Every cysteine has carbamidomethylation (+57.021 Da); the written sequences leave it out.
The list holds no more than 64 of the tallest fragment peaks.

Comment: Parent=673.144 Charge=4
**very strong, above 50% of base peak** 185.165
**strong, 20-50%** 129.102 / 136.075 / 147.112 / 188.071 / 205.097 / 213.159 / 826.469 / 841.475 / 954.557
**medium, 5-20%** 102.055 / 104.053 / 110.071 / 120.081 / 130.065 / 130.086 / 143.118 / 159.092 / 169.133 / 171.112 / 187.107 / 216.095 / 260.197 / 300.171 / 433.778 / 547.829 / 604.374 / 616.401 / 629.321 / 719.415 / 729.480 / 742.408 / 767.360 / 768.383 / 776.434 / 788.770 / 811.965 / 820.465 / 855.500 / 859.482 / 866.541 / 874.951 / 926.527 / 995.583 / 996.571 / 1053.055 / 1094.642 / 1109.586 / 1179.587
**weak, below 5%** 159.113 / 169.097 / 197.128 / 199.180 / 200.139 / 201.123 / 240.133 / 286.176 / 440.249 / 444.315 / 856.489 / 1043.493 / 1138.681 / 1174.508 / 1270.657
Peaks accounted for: 147.112 is y1; 260.197 is y2; 444.315 is y4; 616.401 is y6; 729.480 is y7; 866.541 is y8; 433.778 is y8²⁺; 995.583 is y9; 1094.642 is y10; 547.829 is y10²⁺; 604.374 is y11²⁺; 719.415 is y13²⁺; 776.434 is y14²⁺; 811.965 is y15²⁺; 788.770 is y21³⁺; 826.469 is y22³⁺; 859.482 is y23³⁺; 213.159 is b2; 841.475 is b7; 954.557 is b8; 1138.681 is b10; 129.102 is y1-H2O; 130.086 is y1-NH3; 185.165 is a2; 216.095 is int(NT); 286.176 is int(ITA); 102.055 is imm(E); 110.071 is imm(H)
What it could be:
#1 LVLTREELLANTELVEHITAALIK	0.99
Modified residues: none
Molecular formula: C121H209N31O37
Calculated mass: 2688.5426 Da
Backbone bonds with an ion: 17 of 23
Protein match: Intraflagellar transport protein 172 homolog (IFT172, Q9UG01)
Location: 785-808
Species: Homo sapiens
Precursor neutral mass: 2688.547 Da
Order taken from the database: T4-E7, T12-E13, T19-A20, A21-L22

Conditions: The sample comes from Homo sapiens. Recorded for this sample: material: ejaculated spermatozoa. Proteins were proteolysed with trypsin. Fragmentation: HCD.